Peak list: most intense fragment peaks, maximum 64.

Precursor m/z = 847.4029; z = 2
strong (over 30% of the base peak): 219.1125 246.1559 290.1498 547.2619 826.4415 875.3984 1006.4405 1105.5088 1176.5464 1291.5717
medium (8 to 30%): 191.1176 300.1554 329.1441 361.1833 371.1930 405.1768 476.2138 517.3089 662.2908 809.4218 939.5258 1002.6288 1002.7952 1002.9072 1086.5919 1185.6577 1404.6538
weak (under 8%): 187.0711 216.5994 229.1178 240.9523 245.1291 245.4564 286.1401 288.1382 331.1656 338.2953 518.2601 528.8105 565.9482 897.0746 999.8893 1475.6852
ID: FAALDAVMNVDWDAR
Confidence in the match: 99%
Modifications: none; Formula: C75H112N20O23S; Calculated mass: 1692.7930 Da; Mass error: -1.0 ppm; Share of listed intensity explained: 75%; Observed mass: 1692.791 Da; Order taken from the database: F1-A2, N9-V10, A14-R15
Peak annotations:
219.1125,b2
1006.4405,y8
246.1559,y2
290.1498,b3
1291.5717,y11
1105.5088,y9
1176.5464,y10
547.2619,y4
875.3984,y7
191.1176,a2
300.1554,internal-ALD
1404.6538,y12
662.2908,y5
371.1930,internal-AALD
361.1833,y3
329.1441,internal-NVD
286.1401,internal-DAV
1475.6852,y13
518.2601,b5
229.1178,internal-LD
187.0711,internal-DA
Further peaks fit a co-eluting peptide: YGVGMVFLPPDLTQR (2+, m/z 846.94): y4 517.3089, y7 826.4415, y8 939.5258, y9 1086.5919, y10 1185.6577

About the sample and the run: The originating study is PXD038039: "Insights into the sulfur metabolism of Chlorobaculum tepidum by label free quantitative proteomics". The sample originates from Chlorobaculum tepidum TLS. Sample details: material: whole cell lysate; time: 20 hours post incubation. Cleaved with trypsin. Fragmentation | HCD.